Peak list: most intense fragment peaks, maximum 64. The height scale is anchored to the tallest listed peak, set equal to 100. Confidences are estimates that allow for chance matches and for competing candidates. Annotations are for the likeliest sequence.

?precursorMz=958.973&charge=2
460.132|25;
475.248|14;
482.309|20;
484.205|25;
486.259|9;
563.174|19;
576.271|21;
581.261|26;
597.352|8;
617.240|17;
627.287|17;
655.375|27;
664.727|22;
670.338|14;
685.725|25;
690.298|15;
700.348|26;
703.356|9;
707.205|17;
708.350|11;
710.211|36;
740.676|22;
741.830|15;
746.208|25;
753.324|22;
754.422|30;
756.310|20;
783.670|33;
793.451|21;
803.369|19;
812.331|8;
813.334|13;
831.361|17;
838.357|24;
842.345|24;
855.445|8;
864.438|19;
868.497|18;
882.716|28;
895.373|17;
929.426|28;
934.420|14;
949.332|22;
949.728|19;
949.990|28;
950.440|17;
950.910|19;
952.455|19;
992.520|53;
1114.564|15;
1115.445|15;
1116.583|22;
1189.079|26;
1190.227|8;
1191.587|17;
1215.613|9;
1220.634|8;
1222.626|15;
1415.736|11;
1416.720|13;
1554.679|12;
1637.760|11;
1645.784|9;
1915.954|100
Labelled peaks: 482.309 -> y4, 484.205 -> b5-H2O, 754.422 -> y7, 803.369 -> b8, 1114.564 -> y10, 1215.613 -> y11, 1415.736 -> y13, 1645.784 -> b16
Best match: EGDSLSLTC(+57.02)SITGNPLPR
Confidence: 0.90
Modified residues: carbamidomethylation on C9
Calculated monoisotopic mass: 1915.9309 Da
Cleavages seen: 6 of 17
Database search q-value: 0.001
Measured neutral mass: 1915.931 Da
Residues the ladder does not order: E1-L5, S6-L7, C9-I11, T12-N14, P15-L16, P17-R18

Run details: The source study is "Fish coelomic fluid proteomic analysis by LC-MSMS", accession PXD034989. Protease: trypsin. Source instrument: timsTOF Pro.